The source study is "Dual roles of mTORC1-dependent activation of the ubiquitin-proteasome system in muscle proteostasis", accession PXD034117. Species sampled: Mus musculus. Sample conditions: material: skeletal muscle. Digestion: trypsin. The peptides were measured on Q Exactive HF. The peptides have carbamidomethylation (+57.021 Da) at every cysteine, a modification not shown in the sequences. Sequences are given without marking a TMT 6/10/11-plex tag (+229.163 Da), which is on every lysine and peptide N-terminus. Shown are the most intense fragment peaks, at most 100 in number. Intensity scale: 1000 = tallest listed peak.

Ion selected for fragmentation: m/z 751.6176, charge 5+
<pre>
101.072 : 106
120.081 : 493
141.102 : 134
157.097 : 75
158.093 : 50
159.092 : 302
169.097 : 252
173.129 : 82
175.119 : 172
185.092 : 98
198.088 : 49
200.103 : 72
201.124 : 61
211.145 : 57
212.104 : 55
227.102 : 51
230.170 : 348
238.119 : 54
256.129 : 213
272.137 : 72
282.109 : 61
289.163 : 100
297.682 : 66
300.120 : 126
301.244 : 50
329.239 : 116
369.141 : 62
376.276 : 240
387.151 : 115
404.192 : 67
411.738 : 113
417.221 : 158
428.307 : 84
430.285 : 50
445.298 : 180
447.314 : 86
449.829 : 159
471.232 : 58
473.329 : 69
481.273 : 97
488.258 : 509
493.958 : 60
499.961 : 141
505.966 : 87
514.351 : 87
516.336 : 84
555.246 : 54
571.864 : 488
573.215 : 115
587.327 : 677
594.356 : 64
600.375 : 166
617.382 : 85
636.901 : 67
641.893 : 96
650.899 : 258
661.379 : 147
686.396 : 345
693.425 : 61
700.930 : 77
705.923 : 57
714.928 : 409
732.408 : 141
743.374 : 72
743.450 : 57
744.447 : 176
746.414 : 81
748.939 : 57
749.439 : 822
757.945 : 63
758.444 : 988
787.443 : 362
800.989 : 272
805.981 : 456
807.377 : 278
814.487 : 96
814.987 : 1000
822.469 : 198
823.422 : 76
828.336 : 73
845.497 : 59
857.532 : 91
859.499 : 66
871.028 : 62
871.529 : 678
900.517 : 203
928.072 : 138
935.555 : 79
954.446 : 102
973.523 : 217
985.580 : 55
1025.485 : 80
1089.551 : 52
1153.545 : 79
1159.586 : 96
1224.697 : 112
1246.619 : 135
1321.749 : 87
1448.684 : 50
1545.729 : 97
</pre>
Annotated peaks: 175.119 -> y1, 289.163 -> y2, 417.221 -> y3, 488.258 -> y4, 587.327 -> y5, 686.396 -> y6, 787.443 -> y7, 973.523 -> y8, 1159.586 -> y10, 1246.619 -> y11, 1448.684 -> y13, 1545.729 -> y14, 329.239 -> b1, 428.307 -> b2, 449.829 -> b4++, 514.351 -> b5++, 571.864 -> b6++, 600.375 -> b7++, 650.899 -> b8++, 714.928 -> b9++, 758.444 -> b10++, 814.987 -> b11++, 871.529 -> b12++, 928.072 -> b13++, 158.093 -> y1-NH3, 272.137 -> y2-NH3, 471.232 -> y4-NH3, 641.893 -> b8-H2O++, 705.923 -> b9-H2O++, 749.439 -> b10-H2O++, 805.981 -> b11-H2O++, 301.244 -> a1, 141.102 -> int(PA-CO), 157.097 -> int(SP-CO), 169.097 -> int(PA), 173.129 -> int(SL-CO), 185.092 -> int(SP), 200.103 -> int(AQ), 201.124 -> int(SL), 238.119 -> int(PAS-H2O), 256.129 -> int(PAS), 282.109 -> int(PSD-H2O), 300.120 -> int(PSD), 387.151 -> int(SPSD), 573.215 -> int(PSDSGE), 101.072 -> Imm-Q, 159.092 -> Imm-W, 230.170 -> whole tag
Peptide: VVIKEDGTQSLIIVPASPSDSGEWTVVAQNR, probability 99%
Molecular formula: C160[13C]8H275N41[15N]2O53
Mass error: +4.3 ppm
Bonds covered: 24 of 30
Protein match: Titin (Ttn, A2ASS6)
Residues: 1511-1541
Organism: Mus musculus
Order not shown by the fragments: I3-K4, V14-S17, S19-D20, G22-E23